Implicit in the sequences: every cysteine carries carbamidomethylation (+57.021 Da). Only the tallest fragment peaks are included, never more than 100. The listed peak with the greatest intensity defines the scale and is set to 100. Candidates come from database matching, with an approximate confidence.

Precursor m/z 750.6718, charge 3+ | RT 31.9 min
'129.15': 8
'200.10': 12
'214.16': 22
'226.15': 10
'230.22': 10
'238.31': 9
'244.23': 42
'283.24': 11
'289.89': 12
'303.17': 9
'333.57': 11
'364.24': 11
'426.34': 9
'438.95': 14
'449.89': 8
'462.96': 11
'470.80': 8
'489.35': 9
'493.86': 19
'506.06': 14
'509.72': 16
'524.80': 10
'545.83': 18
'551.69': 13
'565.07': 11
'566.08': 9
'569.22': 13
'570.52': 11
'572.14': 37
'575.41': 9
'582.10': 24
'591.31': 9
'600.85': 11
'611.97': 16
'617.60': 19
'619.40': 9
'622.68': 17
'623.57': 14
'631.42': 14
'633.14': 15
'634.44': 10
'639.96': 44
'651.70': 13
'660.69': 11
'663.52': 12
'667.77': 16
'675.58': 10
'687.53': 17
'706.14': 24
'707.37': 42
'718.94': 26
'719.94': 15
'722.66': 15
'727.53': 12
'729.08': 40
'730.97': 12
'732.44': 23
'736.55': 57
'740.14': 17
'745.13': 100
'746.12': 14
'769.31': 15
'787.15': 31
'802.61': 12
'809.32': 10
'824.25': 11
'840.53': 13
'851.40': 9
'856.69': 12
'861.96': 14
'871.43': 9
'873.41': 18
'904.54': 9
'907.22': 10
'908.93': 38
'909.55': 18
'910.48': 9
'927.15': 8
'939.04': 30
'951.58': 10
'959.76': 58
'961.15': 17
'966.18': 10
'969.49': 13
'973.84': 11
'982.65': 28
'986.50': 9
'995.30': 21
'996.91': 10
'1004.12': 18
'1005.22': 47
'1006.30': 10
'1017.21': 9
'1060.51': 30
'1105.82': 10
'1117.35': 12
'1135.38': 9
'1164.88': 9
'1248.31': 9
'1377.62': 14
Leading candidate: (carb)-SSDTDEEKAEEIQESREPK
Posterior probability: 75%
Next best: none found
Measured neutral mass: 2248.994 Da
Ion assignments: 200.10 b2-H2O, 226.15 y2-H2O, 244.23 y2, 639.96 y16+++, 707.37 y18+++, 722.66 y12++, 787.15 y13++, 851.40 y14++, 873.41 y7, 908.93 y15++, 959.76 y16++, 969.49 y8-NH3, 986.50 y8, 1004.12 b17++, 1017.21 y17++, 1060.51 y18++, 1135.38 b10, 1377.62 b12

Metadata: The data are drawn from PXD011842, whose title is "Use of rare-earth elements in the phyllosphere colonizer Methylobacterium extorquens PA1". Sampled organism(s): Methylorubrum extorquens PA1. Recorded for this sample: strain: PA1; material: bacterial cells; setting: in planta (Arabidopsis thaliana phyllosphere). The sample was digested using trypsin. Run on Orbitrap Fusion, fragmented with HCD. The fragment scans are low resolution (about ±0.5 m/z).